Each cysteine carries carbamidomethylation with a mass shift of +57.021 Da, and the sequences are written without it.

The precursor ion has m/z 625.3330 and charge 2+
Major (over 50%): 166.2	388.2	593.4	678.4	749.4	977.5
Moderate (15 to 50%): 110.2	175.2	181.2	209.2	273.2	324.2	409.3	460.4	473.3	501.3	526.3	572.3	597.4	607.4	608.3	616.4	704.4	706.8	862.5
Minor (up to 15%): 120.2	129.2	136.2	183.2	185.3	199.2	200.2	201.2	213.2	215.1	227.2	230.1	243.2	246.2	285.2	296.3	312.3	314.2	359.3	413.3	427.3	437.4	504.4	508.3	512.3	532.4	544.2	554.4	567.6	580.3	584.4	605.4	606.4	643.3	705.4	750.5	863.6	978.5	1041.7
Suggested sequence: [+26.0157]-VM[+15.9949]DLAAFTLAR 90%
Calculated monoisotopic mass: 1248.6536 Da; Intensity explained: 53%; Backbone bonds with an ion: 9 of 10; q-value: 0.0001
Peak assignments: y1 +R = 175.2; y2 +A = 246.2; y3 +L = 359.3; y4 +T = 460.4; y5 +F = 607.4; y6 +A = 678.4; y7 +A = 749.4; y8 +L = 862.5; y9 +D = 977.5; b2 +[+26.0157]-VM[+15.9949] = 273.2; b3 +D = 388.2; b4 +L = 501.3; b5 +A = 572.3; b6 +A = 643.3; a4 = 473.3; p-H2O 2+ = 616.4; F immonium = 120.2; y5 M+1 = 608.3; y7 M+1 = 750.5; y8 M+1 = 863.6; y9 M+1 = 978.5

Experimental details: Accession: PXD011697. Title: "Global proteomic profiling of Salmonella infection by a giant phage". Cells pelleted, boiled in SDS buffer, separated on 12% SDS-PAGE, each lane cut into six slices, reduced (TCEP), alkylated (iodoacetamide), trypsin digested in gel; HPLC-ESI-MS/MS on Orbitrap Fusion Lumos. Sample conditions: organism: Salmonella enterica serovar Typhimurium; material: cells; medium: M9CA medium with glucose. Protease for the digest: trypsin. MS used: Orbitrap Fusion Lumos. Expect fragment mass errors of up to 0.5 m/z.